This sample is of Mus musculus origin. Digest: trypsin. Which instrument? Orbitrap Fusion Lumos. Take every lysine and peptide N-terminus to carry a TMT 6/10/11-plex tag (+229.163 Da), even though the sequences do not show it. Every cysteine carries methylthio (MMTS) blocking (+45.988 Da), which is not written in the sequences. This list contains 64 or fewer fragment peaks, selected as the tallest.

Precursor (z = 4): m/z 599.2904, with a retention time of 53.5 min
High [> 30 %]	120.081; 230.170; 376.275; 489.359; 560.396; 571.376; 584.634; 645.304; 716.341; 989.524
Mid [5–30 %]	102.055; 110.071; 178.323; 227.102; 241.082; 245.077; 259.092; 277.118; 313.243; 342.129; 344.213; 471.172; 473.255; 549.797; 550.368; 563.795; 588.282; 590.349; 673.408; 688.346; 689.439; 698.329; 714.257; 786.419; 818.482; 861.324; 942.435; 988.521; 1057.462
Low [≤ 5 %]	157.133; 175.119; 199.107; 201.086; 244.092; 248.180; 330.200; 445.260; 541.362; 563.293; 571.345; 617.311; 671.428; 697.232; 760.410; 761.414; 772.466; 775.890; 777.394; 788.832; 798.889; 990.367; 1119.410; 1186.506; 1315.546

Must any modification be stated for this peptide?
Yep: deamidation on N3.

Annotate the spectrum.
| m/z | ion |
|---|---|
| 376.275 | y1 |
| 489.359 | y2 |
| 560.396 | y3 |
| 689.439 | y4 |
| 818.482 | y5 |
| 344.213 | b1 |
| 473.255 | b2 |
| 588.282 | b3 |
| 645.304 | b4 |
| 716.341 | b5 |
| 942.435 | b7 |
| 1057.462 | b8 |
| 1186.506 | b9 |
| 1315.546 | b10 |
| 671.428 | y4-18 |
| 698.329 | b5-18 |
| 445.260 | a2 |
| 617.311 | a4 |
| 688.346 | a5 |
| 199.107 | int(PE-28) |
| 201.086 | int(EA) |
| 227.102 | int(PE) |
| 241.082 | int(EE-18) |
| 244.092 | int(EN) |
| 245.077 | int(EN(+0.98)) |
| 259.092 | int(EE) |
| 277.118 | int(FE) |
| 342.129 | int(PED) |
| 471.172 | int(PEDE) |
| 714.257 | int(PEDEEN) |
| 102.055 | immonium E |
| 120.081 | immonium F |
| 230.170 | intact tag |

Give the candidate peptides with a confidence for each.
NEN(+0.98)GAPEDEENFEEAIK - 0.99

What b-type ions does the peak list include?
b1, b2, b3, b4, b5, b7, b8, b9 and b10.

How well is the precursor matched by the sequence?
Calc. m/z 599.2892, error +2.0 ppm.

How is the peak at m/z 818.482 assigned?
What appears at m/z 818.482 is y5, namely the last 5 residues (EEAIK), charge 1+.

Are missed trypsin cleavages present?
No.